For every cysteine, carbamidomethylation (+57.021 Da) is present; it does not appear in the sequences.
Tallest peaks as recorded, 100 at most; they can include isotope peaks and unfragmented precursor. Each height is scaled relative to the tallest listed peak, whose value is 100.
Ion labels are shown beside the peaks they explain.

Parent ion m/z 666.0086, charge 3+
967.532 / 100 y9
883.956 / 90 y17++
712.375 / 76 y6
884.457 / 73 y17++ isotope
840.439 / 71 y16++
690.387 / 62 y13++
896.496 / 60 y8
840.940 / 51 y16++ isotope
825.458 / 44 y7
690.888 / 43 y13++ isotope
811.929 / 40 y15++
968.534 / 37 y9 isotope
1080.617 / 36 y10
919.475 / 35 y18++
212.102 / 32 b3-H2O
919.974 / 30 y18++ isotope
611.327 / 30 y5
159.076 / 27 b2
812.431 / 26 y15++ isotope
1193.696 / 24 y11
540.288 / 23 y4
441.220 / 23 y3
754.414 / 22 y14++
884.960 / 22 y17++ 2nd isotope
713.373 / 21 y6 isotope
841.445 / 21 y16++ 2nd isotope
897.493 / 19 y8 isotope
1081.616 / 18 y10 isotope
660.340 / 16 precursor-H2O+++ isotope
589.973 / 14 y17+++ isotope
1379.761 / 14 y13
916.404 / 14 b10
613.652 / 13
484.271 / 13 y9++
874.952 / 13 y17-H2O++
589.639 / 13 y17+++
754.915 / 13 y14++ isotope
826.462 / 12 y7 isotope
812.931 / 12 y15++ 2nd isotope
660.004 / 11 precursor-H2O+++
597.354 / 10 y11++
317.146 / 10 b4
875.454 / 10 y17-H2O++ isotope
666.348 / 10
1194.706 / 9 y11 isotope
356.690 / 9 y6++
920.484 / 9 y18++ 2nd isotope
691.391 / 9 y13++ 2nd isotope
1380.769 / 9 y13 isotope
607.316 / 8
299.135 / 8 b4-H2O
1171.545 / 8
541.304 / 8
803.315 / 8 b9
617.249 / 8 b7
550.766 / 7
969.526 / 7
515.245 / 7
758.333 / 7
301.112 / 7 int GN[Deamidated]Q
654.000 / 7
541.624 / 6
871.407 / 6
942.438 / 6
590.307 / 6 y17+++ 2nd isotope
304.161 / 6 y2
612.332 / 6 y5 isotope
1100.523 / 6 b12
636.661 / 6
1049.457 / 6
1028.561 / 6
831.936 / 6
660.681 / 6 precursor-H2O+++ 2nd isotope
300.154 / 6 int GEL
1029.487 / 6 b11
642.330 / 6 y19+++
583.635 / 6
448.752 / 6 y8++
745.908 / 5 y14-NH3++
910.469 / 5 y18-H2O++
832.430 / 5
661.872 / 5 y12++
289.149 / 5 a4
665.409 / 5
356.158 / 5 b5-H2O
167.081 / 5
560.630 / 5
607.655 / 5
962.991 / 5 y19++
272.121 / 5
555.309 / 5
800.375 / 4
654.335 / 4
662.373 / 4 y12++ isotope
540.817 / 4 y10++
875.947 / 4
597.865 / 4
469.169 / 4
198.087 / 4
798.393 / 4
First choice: ASASGN[Deamidated]QGELIAAITAVHER (very likely); or ASASGNQ[Deamidated]GELIAAITAVHER (long shot)
Same sequence; the site is what is uncertain.
PTMs: deamidation on N6
Chemical formula: C83H138N26O31
Calculated monoisotopic mass: 1995.0021 Da
Intensity explained: 89%
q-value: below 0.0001
Protein: Uncharacterized protein (FEAC_07740, A0A0D8FVP2)
Location: 42-61
Observed mass: 1995.004 Da
Residues whose order the peaks leave open: E19-R20

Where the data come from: The sample under study is from Ferrimicrobium acidiphilum DSM 19497. Conditions of this sample: strain: DSM 19497; material: cells. The peptides result from digestion with trypsin. Spectra were acquired by HCD fragmentation; the instrument was Orbitrap Fusion.